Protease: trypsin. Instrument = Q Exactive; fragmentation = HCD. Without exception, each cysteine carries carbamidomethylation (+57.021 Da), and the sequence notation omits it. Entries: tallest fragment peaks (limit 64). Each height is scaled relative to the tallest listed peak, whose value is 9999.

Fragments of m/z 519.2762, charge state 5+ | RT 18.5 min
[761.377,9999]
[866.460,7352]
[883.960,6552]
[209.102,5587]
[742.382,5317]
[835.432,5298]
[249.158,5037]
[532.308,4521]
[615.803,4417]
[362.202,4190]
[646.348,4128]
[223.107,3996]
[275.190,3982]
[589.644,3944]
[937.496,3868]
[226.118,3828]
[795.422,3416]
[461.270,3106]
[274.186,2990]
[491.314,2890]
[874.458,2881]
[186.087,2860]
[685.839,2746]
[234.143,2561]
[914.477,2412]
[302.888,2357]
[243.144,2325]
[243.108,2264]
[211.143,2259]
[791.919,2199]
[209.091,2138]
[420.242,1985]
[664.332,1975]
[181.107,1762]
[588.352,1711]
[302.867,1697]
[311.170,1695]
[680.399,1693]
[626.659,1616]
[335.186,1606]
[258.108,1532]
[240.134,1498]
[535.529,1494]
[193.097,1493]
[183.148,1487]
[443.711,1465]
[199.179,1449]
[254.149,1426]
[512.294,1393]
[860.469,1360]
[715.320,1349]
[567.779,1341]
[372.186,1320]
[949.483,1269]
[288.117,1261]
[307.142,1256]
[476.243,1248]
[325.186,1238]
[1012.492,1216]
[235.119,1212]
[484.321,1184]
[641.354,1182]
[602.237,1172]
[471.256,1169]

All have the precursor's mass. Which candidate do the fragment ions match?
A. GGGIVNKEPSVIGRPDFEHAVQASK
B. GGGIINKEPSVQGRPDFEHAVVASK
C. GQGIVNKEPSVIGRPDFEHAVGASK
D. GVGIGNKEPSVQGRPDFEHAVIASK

Which one? C, GQGIVNKEPSVIGRPDFEHAVGASK. The counts of b and y ions that match are 2 for A, 2 for B, 13 for C and 1 for D.

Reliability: 99%
Identified fragments:
  883.960 y17++
  742.382 y14++
  835.432 y16++
  532.308 y6
  362.202 y4
  589.644 y17+++
  461.270 y5
  186.087 b2
  685.839 y13++
  234.143 y2
  243.108 b3
  791.919 y15++
  335.186 y7++
  372.186 internal NKE
  471.256 internal VNKE